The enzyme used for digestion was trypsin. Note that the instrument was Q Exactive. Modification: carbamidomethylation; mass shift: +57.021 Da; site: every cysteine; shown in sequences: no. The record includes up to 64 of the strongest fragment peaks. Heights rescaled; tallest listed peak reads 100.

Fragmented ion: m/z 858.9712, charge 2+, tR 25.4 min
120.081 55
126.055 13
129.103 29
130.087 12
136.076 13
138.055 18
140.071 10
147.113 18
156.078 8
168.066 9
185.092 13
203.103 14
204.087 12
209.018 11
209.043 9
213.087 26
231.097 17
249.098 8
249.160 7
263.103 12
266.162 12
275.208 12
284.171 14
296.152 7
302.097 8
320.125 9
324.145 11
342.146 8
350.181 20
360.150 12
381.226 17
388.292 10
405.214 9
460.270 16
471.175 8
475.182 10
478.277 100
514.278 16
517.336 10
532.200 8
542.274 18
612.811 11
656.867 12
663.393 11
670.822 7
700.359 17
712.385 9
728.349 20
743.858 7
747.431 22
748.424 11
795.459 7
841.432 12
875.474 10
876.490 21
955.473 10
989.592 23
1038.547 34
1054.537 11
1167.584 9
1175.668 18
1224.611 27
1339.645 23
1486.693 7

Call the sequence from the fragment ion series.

For the precursor at m/z 858.9712 in charge state 2+, the neutral mass is 1715.928 Da.

Start at 19.018 (water plus a proton) and follow the y series from the C-terminus:
y1 147.113: +128.095 = K
y2 284.171: +137.058 = H
y3 381.226: +97.055 = P
y4 478.277: +97.051 = P
y6 663.393: +185.116 = possibly G + K
y8 876.490: +213.097 = possibly N + V
y9 989.592: +113.102 = L/I
y10 1175.668: +186.076 = W
Last y -> MH+ (whole peptide): 541.27 = a gap that this step does not resolve

b ions read from the N-terminal end; the starting point is a proton (1.007):
b(n) 405.214: +404.207 = a gap that this step does not resolve
b(n) 542.274: +137.060 = H
b(n) 728.349: +186.075 = W
b(n) 841.432: +113.083 = L/I
b(n) 955.473: +114.041 = N
b(n) 1054.537: +99.064 = V

Partial sequence: [404.207]HWLNV[185.116]PPHK. L stands for leucine or isoleucine, which have the same mass.

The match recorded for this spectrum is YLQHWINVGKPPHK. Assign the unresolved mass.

404.207 Da is YLQ, whose residues add up to 404.206.
185.116 Da is GK, whose residues add up to 185.116.
Calculated mass 1715.926 Da; observed 1715.928 Da.

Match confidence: 99%
Assignments: y1-H2O at 129.103; y1-NH3 at 130.087; imm. Y at 136.076; y1 at 147.113; a2 at 249.160; y2-H2O at 266.162; y2 at 284.171; y3 at 381.226; b3 at 405.214; y4 at 478.277; a4 at 514.278; b4 at 542.274; y11^2 at 656.867; y6 at 663.393; a5 at 700.359; y12-NH3^2 at 712.385; b5 at 728.349; b6 at 841.432; y8 at 876.490; b7 at 955.473; y9 at 989.592; b8 at 1054.537; y10 at 1175.668
Likely co-fragmented peptide: ETFDGEYQTEELKK (2+, m/z 858.90): b2 at 231.097; y2 at 275.208; y3 at 388.292; y4 at 517.336; y8 at 1038.547; y9 at 1167.584; y10 at 1224.611; y11 at 1339.645